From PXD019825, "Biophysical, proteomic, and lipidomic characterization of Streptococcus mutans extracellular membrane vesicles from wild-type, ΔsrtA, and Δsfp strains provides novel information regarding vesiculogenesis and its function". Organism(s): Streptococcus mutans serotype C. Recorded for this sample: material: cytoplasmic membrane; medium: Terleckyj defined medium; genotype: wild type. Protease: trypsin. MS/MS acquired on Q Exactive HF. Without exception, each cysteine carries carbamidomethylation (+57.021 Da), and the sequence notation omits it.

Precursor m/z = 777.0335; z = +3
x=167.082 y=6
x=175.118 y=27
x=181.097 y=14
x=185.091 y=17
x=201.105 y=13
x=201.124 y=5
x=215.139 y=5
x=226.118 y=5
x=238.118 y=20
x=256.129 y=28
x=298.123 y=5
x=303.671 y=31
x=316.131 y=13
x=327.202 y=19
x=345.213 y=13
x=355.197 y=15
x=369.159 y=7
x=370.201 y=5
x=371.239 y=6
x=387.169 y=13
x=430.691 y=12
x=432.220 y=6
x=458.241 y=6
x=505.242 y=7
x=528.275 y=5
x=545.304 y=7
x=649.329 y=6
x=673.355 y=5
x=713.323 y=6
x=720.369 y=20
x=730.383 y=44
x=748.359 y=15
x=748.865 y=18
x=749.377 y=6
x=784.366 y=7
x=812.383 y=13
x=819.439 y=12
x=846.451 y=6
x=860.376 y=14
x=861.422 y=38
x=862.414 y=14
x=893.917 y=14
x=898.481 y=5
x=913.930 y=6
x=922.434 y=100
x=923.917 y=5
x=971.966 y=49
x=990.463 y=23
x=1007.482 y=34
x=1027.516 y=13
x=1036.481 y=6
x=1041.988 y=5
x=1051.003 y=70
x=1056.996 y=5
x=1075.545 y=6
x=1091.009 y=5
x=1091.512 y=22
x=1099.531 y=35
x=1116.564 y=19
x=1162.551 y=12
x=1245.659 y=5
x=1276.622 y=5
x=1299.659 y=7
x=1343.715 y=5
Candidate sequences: unidentified
Precursor neutral mass: 2328.079 Da